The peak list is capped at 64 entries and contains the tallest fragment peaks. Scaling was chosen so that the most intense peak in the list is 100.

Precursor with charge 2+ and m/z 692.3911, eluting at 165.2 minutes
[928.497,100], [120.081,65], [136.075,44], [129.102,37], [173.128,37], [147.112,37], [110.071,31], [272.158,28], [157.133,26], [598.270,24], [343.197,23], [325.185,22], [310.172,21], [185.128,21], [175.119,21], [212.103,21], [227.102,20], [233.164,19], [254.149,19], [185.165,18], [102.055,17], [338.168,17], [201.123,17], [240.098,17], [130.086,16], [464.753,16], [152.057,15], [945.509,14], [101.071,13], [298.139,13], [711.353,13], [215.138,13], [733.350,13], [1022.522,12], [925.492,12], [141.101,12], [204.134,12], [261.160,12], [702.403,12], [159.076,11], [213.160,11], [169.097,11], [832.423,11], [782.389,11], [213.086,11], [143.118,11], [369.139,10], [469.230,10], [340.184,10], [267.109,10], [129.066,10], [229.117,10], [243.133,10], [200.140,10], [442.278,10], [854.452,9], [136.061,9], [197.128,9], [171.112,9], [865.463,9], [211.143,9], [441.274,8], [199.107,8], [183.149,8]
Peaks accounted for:
mz,ion
147.112,y_1
702.403,y_6
928.497,y_8
464.753,y_8^2
185.128,b_2
272.158,b_3
343.197,b_4
129.102,y_1-18
130.086,y_1-17
200.140,y_2-18
201.123,y_2-17
254.149,b_3-18
325.185,b_4-18
157.133,a_2
340.184,int LPE
469.230,int PELE
598.270,int PELEE
711.353,int PELEEI
102.055,Imm-E
Assignment: LASALPELEEIAK
Reliability: 0.99
Next best: none in contention
Monoisotopic mass: 1382.7657 Da; Precursor error: +1.4 ppm; Bond coverage: 6 of 12; Protein: Dynamin-like GTPase OPA1, mitochondrial (opa1, Q5U3A7); Protein's organism: Danio rerio; Residues the ladder does not order: L1-A2, P6-E7, L8-A12

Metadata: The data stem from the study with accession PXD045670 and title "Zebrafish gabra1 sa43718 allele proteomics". The sample comes from Danio rerio. Protease used: trypsin. The measurements were made on Q Exactive.